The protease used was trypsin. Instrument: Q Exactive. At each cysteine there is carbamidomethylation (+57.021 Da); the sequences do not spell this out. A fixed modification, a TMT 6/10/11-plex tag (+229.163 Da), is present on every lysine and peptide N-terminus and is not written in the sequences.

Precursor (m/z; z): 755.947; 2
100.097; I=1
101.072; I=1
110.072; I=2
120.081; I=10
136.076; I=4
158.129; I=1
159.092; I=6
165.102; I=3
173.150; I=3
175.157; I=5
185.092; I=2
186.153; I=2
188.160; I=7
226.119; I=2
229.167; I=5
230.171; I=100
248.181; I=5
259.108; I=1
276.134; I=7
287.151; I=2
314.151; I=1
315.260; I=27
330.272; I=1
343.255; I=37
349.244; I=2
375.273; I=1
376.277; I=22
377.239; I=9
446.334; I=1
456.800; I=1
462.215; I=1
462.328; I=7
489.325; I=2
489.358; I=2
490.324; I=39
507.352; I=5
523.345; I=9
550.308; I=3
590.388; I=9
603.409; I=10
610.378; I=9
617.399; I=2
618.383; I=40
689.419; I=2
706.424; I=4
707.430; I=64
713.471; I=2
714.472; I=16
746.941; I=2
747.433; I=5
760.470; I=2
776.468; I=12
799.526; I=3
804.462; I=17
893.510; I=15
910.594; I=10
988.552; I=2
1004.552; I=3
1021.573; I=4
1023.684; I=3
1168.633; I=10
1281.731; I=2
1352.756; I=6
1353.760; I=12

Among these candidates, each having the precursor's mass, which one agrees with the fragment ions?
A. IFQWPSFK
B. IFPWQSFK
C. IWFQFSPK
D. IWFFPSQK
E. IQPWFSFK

Answer A: IFQWPSFK.

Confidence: 99%
Peak identities: y1 (376.277), y2 (523.345), y3 (610.378), y4 (707.430), y5 (893.510), y6 (1021.573), y7 (1168.633), b1 (343.255), b2 (490.324), b3 (618.383), b4 (804.462), b6 (988.552), y4-H2O (689.419), y6-NH3 (1004.552), a1 (315.260), a2 (462.328), a3 (590.388), a4 (776.468), precursor-H2O++ (746.941), precursor-NH3++ (747.433), internal-PS (185.092), internal-FQ (276.134), internal-FQW (462.215), immonium Q (101.072), immonium F (120.081), immonium W (159.092), intact tag (230.171)